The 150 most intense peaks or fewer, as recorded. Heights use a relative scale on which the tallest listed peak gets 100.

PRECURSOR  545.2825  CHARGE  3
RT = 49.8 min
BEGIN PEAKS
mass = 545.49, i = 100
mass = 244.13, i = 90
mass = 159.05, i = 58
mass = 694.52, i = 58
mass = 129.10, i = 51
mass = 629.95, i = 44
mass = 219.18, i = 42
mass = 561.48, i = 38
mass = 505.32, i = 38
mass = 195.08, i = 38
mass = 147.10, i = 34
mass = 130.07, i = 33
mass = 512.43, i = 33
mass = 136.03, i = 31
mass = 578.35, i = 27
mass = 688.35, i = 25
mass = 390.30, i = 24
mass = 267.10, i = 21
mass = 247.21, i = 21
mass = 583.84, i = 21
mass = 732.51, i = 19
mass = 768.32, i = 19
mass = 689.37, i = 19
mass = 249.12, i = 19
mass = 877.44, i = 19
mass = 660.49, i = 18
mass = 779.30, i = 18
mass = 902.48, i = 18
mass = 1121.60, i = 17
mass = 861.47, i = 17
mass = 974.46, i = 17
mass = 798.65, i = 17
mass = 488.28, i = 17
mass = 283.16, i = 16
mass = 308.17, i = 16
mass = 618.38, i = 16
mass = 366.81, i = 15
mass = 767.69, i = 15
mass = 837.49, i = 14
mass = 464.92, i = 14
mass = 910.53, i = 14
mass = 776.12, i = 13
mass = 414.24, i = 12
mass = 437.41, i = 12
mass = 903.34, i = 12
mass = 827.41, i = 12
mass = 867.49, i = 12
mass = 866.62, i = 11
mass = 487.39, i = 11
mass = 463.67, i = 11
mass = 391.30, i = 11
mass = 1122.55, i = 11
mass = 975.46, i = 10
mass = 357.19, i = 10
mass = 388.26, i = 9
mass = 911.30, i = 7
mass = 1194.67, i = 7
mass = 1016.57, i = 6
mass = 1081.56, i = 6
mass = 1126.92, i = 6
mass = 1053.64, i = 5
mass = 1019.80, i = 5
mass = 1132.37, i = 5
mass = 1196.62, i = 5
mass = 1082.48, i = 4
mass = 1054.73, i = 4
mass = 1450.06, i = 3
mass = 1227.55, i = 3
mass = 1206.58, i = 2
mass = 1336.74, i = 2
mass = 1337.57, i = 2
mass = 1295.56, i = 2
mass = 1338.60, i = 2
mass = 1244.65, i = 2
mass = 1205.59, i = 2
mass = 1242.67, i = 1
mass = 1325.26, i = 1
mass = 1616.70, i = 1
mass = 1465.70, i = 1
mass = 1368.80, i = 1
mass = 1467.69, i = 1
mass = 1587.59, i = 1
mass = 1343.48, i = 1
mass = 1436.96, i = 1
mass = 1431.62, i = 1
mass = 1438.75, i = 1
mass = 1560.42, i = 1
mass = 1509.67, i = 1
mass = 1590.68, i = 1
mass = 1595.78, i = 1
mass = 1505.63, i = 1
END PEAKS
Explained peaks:
390.30: y3
505.32: y4
618.38: y5
732.51: y6
366.81: y6++
861.47: y7
974.46: y8
1121.60: y9
561.48: y9++
629.95: y10++
694.52: y11++
463.67: y11+++
768.32: y12++
512.43: y12+++
247.21: b2
660.49: b5
902.48: b7
1016.57: b8
1244.65: b10
1227.55: b10-NH3
219.18: a2
487.39: y4-H2O or b12+++
903.34: b7 iso1
975.46: y8 iso1
1122.55: y9 iso1
Candidate: VFEHFLENLDKSR
Match confidence: near certain, 99%
Not ruled out: none
Chemical formula: C74H112N20O22 | Mass error: -0.2 ppm | Share of listed intensity explained: 36% | Source protein: DNA primase small subunit (PRIM1, P49642) | Protein positions: 394-406

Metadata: Sampled organism(s): Homo sapiens. The sample: strain: HEK; material: cell lysate; extract: GFP-Trap immunoprecipitation, on-bead trypsin/LysC digest; time: 2 days after transfection. Proteolysis was carried out with trypsin. Instrument: Orbitrap Fusion, HCD. MS2 resolution: low (0.5 m/z tolerance).